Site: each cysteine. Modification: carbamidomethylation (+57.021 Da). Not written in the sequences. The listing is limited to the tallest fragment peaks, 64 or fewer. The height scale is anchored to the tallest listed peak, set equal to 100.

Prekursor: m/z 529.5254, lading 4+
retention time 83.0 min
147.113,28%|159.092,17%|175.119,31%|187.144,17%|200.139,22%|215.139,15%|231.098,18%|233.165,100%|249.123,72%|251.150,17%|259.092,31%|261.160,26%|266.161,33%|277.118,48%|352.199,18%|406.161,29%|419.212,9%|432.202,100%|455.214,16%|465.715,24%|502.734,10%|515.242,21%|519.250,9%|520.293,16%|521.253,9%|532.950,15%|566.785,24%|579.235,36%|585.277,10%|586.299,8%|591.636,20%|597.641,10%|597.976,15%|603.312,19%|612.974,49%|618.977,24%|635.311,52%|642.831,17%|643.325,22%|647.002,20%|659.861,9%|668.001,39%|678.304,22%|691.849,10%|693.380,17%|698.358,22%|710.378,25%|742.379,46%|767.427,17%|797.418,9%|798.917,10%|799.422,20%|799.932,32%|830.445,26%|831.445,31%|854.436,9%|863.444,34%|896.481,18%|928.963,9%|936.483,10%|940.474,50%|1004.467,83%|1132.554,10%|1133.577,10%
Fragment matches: 175.119 -> y1, 432.202 -> y3, 579.235 -> y4, 678.304 -> y5, 1004.467 -> y8, 502.734 -> y8++, 1132.554 -> y9, 566.785 -> y9++, 635.311 -> y10++, 691.849 -> y11++, 742.379 -> y12++, 798.917 -> y13++, 532.950 -> y13+++, 863.444 -> y14++, 618.977 -> y15+++, 668.001 -> y16+++, 261.160 -> b2, 519.250 -> b4, 515.242 -> y4-CH4SO, 603.312 -> y10-CH4SO++, 831.445 -> y14-CH4SO++, 854.436 -> y14-H2O++, 710.378 -> b12-H2O++, 233.165 -> a2, 187.144 -> internal LT-CO, 215.139 -> internal LT, 231.098 -> internal EE-CO, 249.123 -> internal FE-CO, 251.150 -> internal LH, 259.092 -> internal EE, 266.161 -> internal HK, 277.118 -> internal FE, 352.199 -> internal TLH, 406.161 -> internal FEE
Candidates, best first:
1. IFEELTLHKPTQVM(ox)PCR	99%
Calculated monoisotopic mass: 2114.0653 Da
Backbone bonds with an ion: 13 of 16

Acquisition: Organism of origin: Homo sapiens. Experimental condition: strain: HEK293T; material: cells. Protease for the digest: trypsin. MS2 fragmentation method: HCD.